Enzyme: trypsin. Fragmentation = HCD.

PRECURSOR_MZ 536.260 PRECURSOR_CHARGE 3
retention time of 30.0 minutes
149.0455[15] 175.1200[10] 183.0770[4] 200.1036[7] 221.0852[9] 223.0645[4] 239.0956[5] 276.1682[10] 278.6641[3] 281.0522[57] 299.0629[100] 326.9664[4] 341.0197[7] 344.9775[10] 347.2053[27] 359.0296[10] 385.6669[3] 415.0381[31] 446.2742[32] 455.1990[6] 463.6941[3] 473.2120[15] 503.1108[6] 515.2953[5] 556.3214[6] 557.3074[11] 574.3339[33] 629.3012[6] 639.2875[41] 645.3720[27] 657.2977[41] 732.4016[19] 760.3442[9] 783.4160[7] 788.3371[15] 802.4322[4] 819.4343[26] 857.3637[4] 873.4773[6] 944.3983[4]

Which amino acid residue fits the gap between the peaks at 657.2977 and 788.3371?
A gap of 131.0394 fits methionine (M), residue mass 131.0405.

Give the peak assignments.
{"y1": 175.1200, "y2": 276.1682, "y3": 347.2053, "y4": 446.2742, "y5": 574.3339, "y6": 645.3720, "y7": 732.4016, "y8": 819.4343, "b5": 473.2120, "b7": 657.2977, "b8": 788.3371, "y5-H2O": 556.3214, "y5-NH3": 557.3074, "y5-H2O^2+": 278.6641, "b5-H2O": 455.1990, "b7-H2O": 639.2875, "b8-H2O^2+": 385.6669, "b9-H2O": 857.3637, "b10-H2O": 944.3983, "a7": 629.3012, "a8": 760.3442, "internal AQ": 200.1036}

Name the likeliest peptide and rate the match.
DRGGSPSMSSAQVATR
Assignment confidence: 99%

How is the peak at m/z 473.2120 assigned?
m/z 473.2120 represents b5, namely the first 5 residues (DRGGS), charge 1+.

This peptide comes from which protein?
Coiled-coil domain-containing protein 116 (CCDC116, Q8IYX3), residues 382 to 397.